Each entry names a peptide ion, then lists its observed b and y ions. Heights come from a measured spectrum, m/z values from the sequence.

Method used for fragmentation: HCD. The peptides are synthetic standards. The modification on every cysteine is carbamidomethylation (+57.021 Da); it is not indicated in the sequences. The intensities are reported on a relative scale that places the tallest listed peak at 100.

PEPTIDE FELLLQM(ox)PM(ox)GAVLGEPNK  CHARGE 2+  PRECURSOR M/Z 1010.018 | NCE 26
  147.11  2 [y1]
  261.16  7 [y2]
  277.12  34 [b2]
  358.21  77 [y3]
  390.20  61 [b3]
  487.25  5 [y4]
  503.29  42 [b4]
  544.27  31 [y5]
  564.79  5 [y11++]
  616.37  18 [b5]
  638.31  6 [y12++]
  657.36  25 [y6]
  702.34  9 [y13++]
  744.43  13 [b6]
  756.43  10 [y7]
  758.88  11 [y14++]
  815.42  9 [y15++]
  827.46  10 [y8]
  871.96  9 [y16++]
  884.48  9 [y9]
  891.46  25 [b7]
  1031.52  3 [y10]
  1128.57  100 [y11]
  1135.55  1 [b9]
  1263.61  3 [b11]
  1275.61  38 [y12]
  1362.68  3 [b12]
  1403.67  28 [y13]
  1475.76  3 [b13]
  1516.75  18 [y14]
  1532.79  1 [b14]
  1629.83  1 [y15]
  1661.83  6 [b15]
  1872.92  1 [b17]

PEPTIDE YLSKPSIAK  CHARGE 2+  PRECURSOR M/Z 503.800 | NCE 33
  147.11  17 [y1]
  218.15  14 [y2]
  277.15  20 [b2]
  322.21  2 [y6++]
  331.23  4 [y3]
  364.19  4 [b3]
  365.73  8 [y7++]
  418.27  3 [y4]
  422.27  17 [y8++]
  492.28  1 [b4]
  515.32  77 [y5]
  643.41  11 [y6]
  676.37  2 [b6]
  730.45  100 [y7]
  789.45  4 [b7]
  843.53  18 [y8]
  860.49  3 [b8]

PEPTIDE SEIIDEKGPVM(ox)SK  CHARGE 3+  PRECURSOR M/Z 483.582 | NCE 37
  147.11  19 [y1]
  217.08  100 [b2]
  234.14  16 [y2]
  289.15  2 [y5++]
  330.17  10 [b3]
  381.18  23 [y3]
  381.71  13 [y7++]
  446.23  8 [y8++]
  480.25  3 [y4]
  503.75  21 [y9++]
  560.29  15 [y10++]
  577.30  23 [y5]
  616.83  2 [y11++]
  634.32  73 [y6]
  762.42  16 [y7]
  891.46  8 [y8]
  1006.49  23 [y9]

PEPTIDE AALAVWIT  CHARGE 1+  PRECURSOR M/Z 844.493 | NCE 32
  143.08  3 [b2]
  233.15  3 [y2]
  256.17  65 [b3]
  327.20  100 [b4]
  419.23  4 [y3]
  426.27  47 [b5]
  612.35  38 [b6]
  725.43  11 [b7]

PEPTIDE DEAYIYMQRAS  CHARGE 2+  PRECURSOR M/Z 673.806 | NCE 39
  106.05  15 [y1]
  177.09  2 [y2]
  245.08  100 [b2]
  316.11  55 [b3]
  333.19  6 [y3]
  461.25  7 [y4]
  479.18  4 [b4]
  592.29  20 [y5]
  755.35  48 [y6]
  868.43  31 [y7]
  1031.50  8 [y8]
  1102.54  6 [y9]

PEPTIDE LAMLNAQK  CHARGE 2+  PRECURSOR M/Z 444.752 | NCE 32
  147.11  12 [y1]
  185.13  57 [b2]
  275.17  19 [y2]
  287.17  1 [y5++]
  316.17  7 [b3]
  346.21  24 [y3]
  352.69  3 [y6++]
  460.25  42 [y4]
  573.34  53 [y5]
  704.38  100 [y6]
  775.41  69 [y7]

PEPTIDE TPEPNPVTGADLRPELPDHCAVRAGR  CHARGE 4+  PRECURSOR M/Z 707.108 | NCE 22
  175.12  2 [y1]
  199.11  15 [b2]
  328.15  35 [b3]
  425.20  2 [b4]
  463.74  45 [y8++]
  493.25  2 [y13+++]
  539.25  6 [b5]
  545.28  2 [y14+++]
  582.98  100 [y15+++]
  621.32  4 [y16+++]
  626.32  3 [y11++]
  664.01  11 [y18+++]
  674.85  5 [b13++]
  697.69  18 [y19+++]
  730.71  4 [y20+++]
  735.37  3 [b7]
  739.37  6 [y13++]
  763.06  35 [y21+++]
  801.08  8 [y22+++]
  833.43  95 [y23+++]
  844.44  3 [b16++]
  876.44  13 [y24+++]
  950.48  14 [b18++]
  1046.03  3 [y19++]
  1079.50  18 [b11]

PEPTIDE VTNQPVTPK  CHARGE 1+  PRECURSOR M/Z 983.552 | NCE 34
  147.11  8 [y1]
  201.12  8 [b2]
  244.17  35 [y2]
  315.17  9 [b3]
  345.21  33 [y3]
  443.22  54 [b4]
  540.28  20 [b5]
  541.33  100 [y5]
  639.35  24 [b6]
  740.39  25 [b7]
  783.44  9 [y7]
  884.48  8 [y8]

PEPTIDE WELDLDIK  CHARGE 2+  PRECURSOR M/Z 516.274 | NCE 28
  147.11  16 [y1]
  260.20  53 [y2]
  316.13  40 [b2]
  375.22  8 [y3]
  429.21  3 [b3]
  488.31  17 [y4]
  544.24  3 [b4]
  603.33  26 [y5]
  716.42  100 [y6]
  772.35  5 [b6]
  845.46  60 [y7]

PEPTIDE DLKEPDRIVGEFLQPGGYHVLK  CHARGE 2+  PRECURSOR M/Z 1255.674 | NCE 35
  147.11  7 [y1]
  260.20  6 [y2]
  357.21  5 [b3]
  359.27  13 [y3]
  486.26  22 [b4]
  496.32  37 [y4]
  583.31  16 [b5]
  659.39  9 [y5]
  698.34  4 [b6]
  700.36  8 [b12++]
  716.41  9 [y6]
  756.91  4 [b13++]
  773.43  4 [y7]
  820.94  16 [b14++]
  854.44  8 [b7]
  869.46  4 [b15++]
  870.48  100 [y8]
  907.01  17 [y16++]
  926.48  4 [b17++]
  998.54  5 [y9]
  1008.02  12 [b18++]
  1013.05  30 [y18++]
  1066.59  10 [b9]
  1076.54  86 [b19++]
  1077.57  8 [y19++]
  1111.63  6 [y10]
  1126.08  47 [b20++]
  1141.62  4 [y20++]
  1182.62  32 [b21++]
  1198.16  24 [y21++]
  1252.65  11 [b11]
  1258.69  6 [y11]
  1387.74  4 [y12]
  1512.81  7 [b13]
  1640.86  8 [b14]

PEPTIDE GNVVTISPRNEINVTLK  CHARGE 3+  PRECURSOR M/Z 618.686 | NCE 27
  147.11  5 [y1]
  172.07  29 [b2]
  260.20  3 [y2]
  271.14  24 [b3]
  361.24  1 [y3]
  370.21  4 [b4]
  471.26  1 [b5]
  592.34  5 [y10++]
  635.86  17 [y11++]
  692.40  20 [y12++]
  742.93  100 [y13++]
  792.46  85 [y14++]
  841.99  16 [y15++]

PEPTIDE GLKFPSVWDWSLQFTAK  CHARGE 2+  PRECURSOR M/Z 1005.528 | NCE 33
  147.11  5 [y1]
  171.11  3 [b2]
  218.15  6 [y2]
  299.21  17 [b3]
  319.20  10 [y3]
  446.28  100 [b4]
  466.27  13 [y4]
  543.33  1 [b5]
  594.32  11 [y5]
  630.36  1 [b6]
  707.41  10 [y6]
  729.43  5 [b7]
  782.89  6 [y13++]
  794.44  14 [y7]
  856.43  9 [y14++]
  920.48  7 [y15++]
  980.52  20 [y8]
  1095.55  14 [y9]
  1281.63  23 [y10]
  1380.69  4 [y11]
  1467.73  7 [y12]
  1564.78  50 [y13]
  1711.85  5 [y14]